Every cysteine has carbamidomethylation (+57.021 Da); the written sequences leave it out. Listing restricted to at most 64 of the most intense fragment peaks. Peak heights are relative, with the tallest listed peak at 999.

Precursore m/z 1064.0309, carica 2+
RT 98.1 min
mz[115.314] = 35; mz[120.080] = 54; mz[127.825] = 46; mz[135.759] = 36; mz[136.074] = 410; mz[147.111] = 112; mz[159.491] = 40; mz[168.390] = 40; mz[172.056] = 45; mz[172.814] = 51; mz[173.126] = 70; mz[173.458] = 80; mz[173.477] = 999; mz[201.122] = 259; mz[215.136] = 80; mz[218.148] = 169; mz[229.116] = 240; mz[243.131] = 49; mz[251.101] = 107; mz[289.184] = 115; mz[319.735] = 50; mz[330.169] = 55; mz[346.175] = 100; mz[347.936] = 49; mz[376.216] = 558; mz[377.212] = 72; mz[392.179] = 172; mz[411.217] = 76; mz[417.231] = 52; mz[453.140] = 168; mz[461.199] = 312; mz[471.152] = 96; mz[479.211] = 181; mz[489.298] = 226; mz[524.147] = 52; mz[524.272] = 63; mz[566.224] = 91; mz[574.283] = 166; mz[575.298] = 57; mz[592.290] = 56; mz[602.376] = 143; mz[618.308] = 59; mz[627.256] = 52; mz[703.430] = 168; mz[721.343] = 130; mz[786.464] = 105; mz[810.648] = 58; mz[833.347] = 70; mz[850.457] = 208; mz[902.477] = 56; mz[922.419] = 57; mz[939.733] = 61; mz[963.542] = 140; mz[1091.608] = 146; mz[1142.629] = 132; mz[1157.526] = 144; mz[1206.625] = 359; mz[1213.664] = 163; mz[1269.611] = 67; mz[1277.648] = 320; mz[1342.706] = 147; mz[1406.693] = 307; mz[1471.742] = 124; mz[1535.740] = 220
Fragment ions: imm Y (136.07) | y1 (147.11) | a2 (201.12) | internal-TL (215.14) | y2 (218.15) | b2 (229.12) | internal-LE (243.13) | internal-YS (251.10) | y3 (289.18) | y4 (376.22) | b3 (392.18) | b4-H2O (461.20) | b4 (479.21) | y5 (489.30) | b5-H2O (574.28) | b5 (592.29) | y6 (602.38) | y7 (703.43) | b6 (721.34) | y8-CH4SO (786.46) | y8 (850.46) | y9 (963.54) | y10 (1091.61) | y11-CH4SO (1142.63) | y11 (1206.63) | y12-CH4SO (1213.66) | y12 (1277.65) | y13-CH4SO (1342.71) | y13 (1406.69) | y14-CH4SO (1471.74) | y14 (1535.74)
Rank 1: DLYSLEEADQLM[+15.9949]TLISAAK
Posterior probability: 0.99
Calculated mass: 2126.0453 Da | Precursor error: +0.9 ppm | Intensity explained: 66% | Cleavages seen: 17 of 18 | Order taken from the database: D1-L2

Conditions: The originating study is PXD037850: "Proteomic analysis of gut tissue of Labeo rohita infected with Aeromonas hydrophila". Sample: Labeo rohita. Recorded for this sample: material: intestine tissue; treatment: vehicle (PBS injection); time: 48 hours post infection. Digestion enzyme: trypsin. Precursors were fragmented using HCD; instrument: Orbitrap Fusion.